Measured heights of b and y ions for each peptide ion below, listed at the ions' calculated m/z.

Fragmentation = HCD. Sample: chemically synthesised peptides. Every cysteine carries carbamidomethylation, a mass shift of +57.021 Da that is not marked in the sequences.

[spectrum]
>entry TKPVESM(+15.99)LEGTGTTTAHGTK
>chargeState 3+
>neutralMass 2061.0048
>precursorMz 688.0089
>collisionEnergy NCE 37
#Peak m/z | height | annotation
147.113 | 80 | y1+
230.150 | 749 | b2+
248.160 | 80 | y2+
305.182 | 440 | y3+
358.190 | 100 | y7++
395.194 | 200 | b7++
408.714 | 60 | y8++
437.225 | 80 | y9++
442.241 | 769 | y4+
513.278 | 400 | y5+
516.258 | 130 | b9++
614.326 | 410 | y6+
642.346 | 130 | b6+
715.373 | 589 | y7+
754.357 | 60 | y15++
789.381 | 260 | b7+
816.421 | 280 | y8+
818.878 | 50 | y16++
873.442 | 849 | y9+
902.465 | 150 | b8+
907.933 | 50 | b18++
916.938 | 200 | y18++
974.490 | 240 | y10+
1031.508 | 999 | b9+
1160.554 | 370 | y12+
1273.638 | 170 | y13+
1420.674 | 50 | y14+
1507.706 | 90 | y15+
1636.748 | 50 | y16+

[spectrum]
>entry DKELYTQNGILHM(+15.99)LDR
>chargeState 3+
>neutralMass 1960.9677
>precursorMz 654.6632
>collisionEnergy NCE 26
#Peak m/z | height | annotation
175.119 | 136 | y1+
244.129 | 318 | b2+
344.166 | 182 | y5++
373.172 | 409 | b3+
400.708 | 136 | y6++
403.230 | 91 | y3+
485.761 | 45 | y8++
486.256 | 318 | b4+
542.782 | 45 | y9++
550.265 | 182 | y4+
606.811 | 136 | y10++
649.319 | 908 | b5+
657.335 | 545 | y11++
687.324 | 318 | y5+
706.862 | 182 | b12++
738.867 | 908 | y12++
795.409 | 681 | y13++
800.408 | 318 | y6+
859.930 | 999 | y14++
894.435 | 91 | b15++
970.514 | 91 | y8+
1049.490 | 91 | b9+
1162.574 | 91 | b10+

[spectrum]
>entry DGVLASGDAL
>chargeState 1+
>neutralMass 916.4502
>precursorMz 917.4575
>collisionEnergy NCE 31
#Peak m/z | height | annotation
132.102 | 20 | y1+
173.056 | 30 | b2+
203.139 | 70 | y2+
272.124 | 999 | b3+
318.166 | 30 | y3+
375.187 | 20 | y4+
385.208 | 350 | b4+
456.245 | 240 | b5+
462.219 | 110 | y5+
533.257 | 110 | y6+
543.277 | 80 | b6+
600.299 | 20 | b7+
646.341 | 60 | y7+
715.326 | 70 | b8+
786.363 | 40 | b9+

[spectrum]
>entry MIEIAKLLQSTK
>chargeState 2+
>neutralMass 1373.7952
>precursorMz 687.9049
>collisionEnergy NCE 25
#Peak m/z | height | annotation
147.113 | 140 | y1+
245.132 | 589 | b2+
248.160 | 130 | y2+
335.193 | 300 | y3+
374.174 | 859 | b3+
444.779 | 20 | y8++
463.251 | 240 | y4+
487.258 | 270 | b4+
501.321 | 190 | y9++
558.296 | 210 | b5+
565.843 | 999 | y10++
576.335 | 270 | y5+
622.385 | 290 | y11++
686.391 | 60 | b6+
689.419 | 390 | y6+
799.475 | 130 | b7+
817.514 | 370 | y7+
888.551 | 569 | y8+
912.559 | 90 | b8+
1001.635 | 290 | y9+
1040.617 | 70 | b9+
1127.649 | 30 | b10+
1130.678 | 420 | y10+
1228.697 | 20 | b11+
1243.762 | 20 | y11+

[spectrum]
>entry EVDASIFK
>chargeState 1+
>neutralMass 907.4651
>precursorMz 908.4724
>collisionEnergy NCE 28
#Peak m/z | height | annotation
147.113 | 130 | y1+
229.118 | 130 | b2+
294.181 | 921 | y2+
344.145 | 195 | b3+
407.265 | 610 | y3+
415.182 | 376 | b4+
494.297 | 610 | y4+
502.214 | 856 | b5+
565.334 | 999 | y5+
615.298 | 272 | b6+
680.361 | 376 | y6+
762.367 | 104 | b7+
779.430 | 104 | y7+

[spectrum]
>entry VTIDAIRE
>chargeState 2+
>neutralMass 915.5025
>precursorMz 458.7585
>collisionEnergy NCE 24
#Peak m/z | height | annotation
148.060 | 10 | y1+
201.123 | 460 | b2+
304.162 | 50 | y2+
358.701 | 160 | y6++
385.232 | 20 | b7++
409.224 | 70 | y7++
417.246 | 60 | y3+
429.234 | 20 | b4+
488.283 | 160 | y4+
603.310 | 639 | y5+
716.394 | 999 | y6+
769.457 | 20 | b7+
817.441 | 350 | y7+

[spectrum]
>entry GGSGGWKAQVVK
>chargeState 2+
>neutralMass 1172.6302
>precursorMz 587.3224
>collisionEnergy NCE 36
#Peak m/z | height | annotation
115.050 | 90 | b2+
147.113 | 999 | y1+
202.082 | 160 | b3+
246.181 | 679 | y2+
316.125 | 110 | b5+
345.250 | 160 | y3+
351.172 | 30 | b8++
415.201 | 100 | b9++
429.763 | 30 | y7++
458.274 | 60 | y8++
473.308 | 100 | y4+
486.785 | 170 | y9++
502.204 | 250 | b6+
530.301 | 150 | y10++
544.345 | 410 | y5+
558.812 | 80 | y11++
630.299 | 160 | b7+
672.440 | 430 | y6+
701.337 | 290 | b8+
829.395 | 689 | b9+
858.520 | 150 | y7+
915.541 | 190 | y8+
928.464 | 599 | b10+
972.562 | 140 | y9+
1027.532 | 100 | b11+
1059.595 | 30 | y10+

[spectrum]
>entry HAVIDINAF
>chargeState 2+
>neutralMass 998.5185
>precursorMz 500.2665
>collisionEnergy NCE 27
#Peak m/z | height | annotation
166.086 | 480 | y1+
209.103 | 90 | b2+
237.123 | 230 | y2+
268.645 | 20 | b5++
308.172 | 110 | b3+
325.187 | 140 | b6++
351.166 | 30 | y3+
382.208 | 110 | b7++
417.727 | 160 | b8++
421.256 | 150 | b4+
536.283 | 999 | b5+
649.367 | 589 | b6+
763.410 | 649 | b7+
834.447 | 290 | b8+

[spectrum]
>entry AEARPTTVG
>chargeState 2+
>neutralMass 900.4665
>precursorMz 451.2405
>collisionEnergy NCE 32
#Peak m/z | height | annotation
175.108 | 220 | y2+
201.087 | 210 | b2+
272.124 | 10 | b3+
313.666 | 20 | b6++
364.190 | 30 | b7++
428.225 | 160 | b4+
474.256 | 20 | y5+
626.326 | 150 | b6+
630.357 | 30 | y6+
701.394 | 420 | y7+
727.373 | 999 | b7+
830.437 | 50 | y8+

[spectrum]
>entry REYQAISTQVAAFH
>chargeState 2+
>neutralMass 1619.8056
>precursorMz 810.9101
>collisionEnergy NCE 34
#Peak m/z | height | annotation
156.077 | 999 | y1+
286.151 | 20 | b2+
303.145 | 320 | y2+
374.182 | 100 | y3+
424.717 | 40 | b7++
445.219 | 80 | y4+
449.214 | 10 | b3+
475.241 | 10 | b8++
539.270 | 40 | b9++
544.288 | 30 | y5+
577.273 | 40 | b4+
588.804 | 60 | b10++
624.323 | 10 | b11++
648.310 | 100 | b5+
672.346 | 20 | y6+
761.394 | 160 | b6+
848.426 | 60 | b7+
949.474 | 50 | b8+
1077.532 | 170 | b9+
1176.601 | 60 | b10+
1247.638 | 90 | b11+
1318.675 | 150 | b12+
1465.743 | 110 | b13+

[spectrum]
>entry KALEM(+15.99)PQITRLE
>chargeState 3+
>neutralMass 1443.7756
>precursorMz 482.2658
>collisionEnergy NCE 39
#Peak m/z | height | annotation
148.060 | 130 | y1+
200.139 | 70 | b2+
221.637 | 20 | b4++
261.145 | 120 | y2+
295.154 | 110 | b5++
313.223 | 220 | b3+
417.246 | 120 | y3+
428.748 | 100 | y7++
442.266 | 509 | b4+
464.252 | 10 | b8++
518.293 | 859 | y4+
589.301 | 320 | b5+
623.329 | 30 | y10++
631.377 | 999 | y5+
686.354 | 10 | b6+
759.436 | 200 | y6+
814.413 | 30 | b7+
856.489 | 300 | y7+

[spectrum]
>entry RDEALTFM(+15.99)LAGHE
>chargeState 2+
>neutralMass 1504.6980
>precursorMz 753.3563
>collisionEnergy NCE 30
#Peak m/z | height | annotation
148.060 | 450 | y1+
272.135 | 90 | b2+
285.119 | 999 | y2+
342.141 | 799 | y3+
401.178 | 120 | b3+
413.178 | 380 | y4+
417.211 | 90 | b7++
490.729 | 160 | b8++
526.262 | 160 | y5+
547.271 | 70 | b9++
585.299 | 250 | b5+
673.297 | 100 | y6+
679.830 | 559 | b12++
686.347 | 190 | b6+
833.415 | 240 | b7+
921.413 | 80 | y8+
980.451 | 180 | b8+
1093.535 | 200 | b9+
1164.572 | 390 | b10+
1221.593 | 649 | b11+